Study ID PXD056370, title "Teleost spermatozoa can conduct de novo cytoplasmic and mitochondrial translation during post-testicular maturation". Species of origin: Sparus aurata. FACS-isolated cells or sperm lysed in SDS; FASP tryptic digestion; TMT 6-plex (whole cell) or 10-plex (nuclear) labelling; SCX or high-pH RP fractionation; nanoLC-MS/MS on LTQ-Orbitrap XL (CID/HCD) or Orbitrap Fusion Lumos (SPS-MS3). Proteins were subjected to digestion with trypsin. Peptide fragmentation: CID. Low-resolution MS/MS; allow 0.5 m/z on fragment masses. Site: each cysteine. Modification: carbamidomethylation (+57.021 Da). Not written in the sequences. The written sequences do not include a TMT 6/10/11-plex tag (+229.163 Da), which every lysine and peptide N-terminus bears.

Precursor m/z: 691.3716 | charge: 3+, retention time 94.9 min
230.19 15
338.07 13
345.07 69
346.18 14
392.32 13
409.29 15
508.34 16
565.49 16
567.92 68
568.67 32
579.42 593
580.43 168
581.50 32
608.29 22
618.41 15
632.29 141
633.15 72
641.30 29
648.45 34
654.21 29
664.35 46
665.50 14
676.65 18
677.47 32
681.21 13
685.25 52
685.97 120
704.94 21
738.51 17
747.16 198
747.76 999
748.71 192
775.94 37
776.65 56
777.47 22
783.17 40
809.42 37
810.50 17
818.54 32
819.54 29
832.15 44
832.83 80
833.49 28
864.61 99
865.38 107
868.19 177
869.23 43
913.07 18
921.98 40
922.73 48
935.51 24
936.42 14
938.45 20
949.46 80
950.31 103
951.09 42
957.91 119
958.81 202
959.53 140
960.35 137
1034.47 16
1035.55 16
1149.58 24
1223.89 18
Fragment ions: y5 (579.42), y7 +DD (809.42), y8 +E (938.45), y9²⁺ +K (648.45), y10²⁺ +L (704.94), y12²⁺ +GV (783.17), y13²⁺ +Y (864.61), b1 +D (345.07), b4 +YGV (664.35), b6²⁺ +LK (567.92), b7²⁺ +E (632.29), b9²⁺ +DD (747.76), b10²⁺ +G (775.94), b11²⁺ +I (832.83), b12²⁺ +A (868.19), b13²⁺ +Y (949.46), y5 13C (580.43), b4 13C (665.50), y7 13C (810.50)
Rank 1: DYGVLKEDDGIAYR
Confidence: 99%
Mods: only the fixed ones
Calculated monoisotopic mass: 2071.0992 Da
Matched intensity: 54%
Bond coverage: 11 of 13
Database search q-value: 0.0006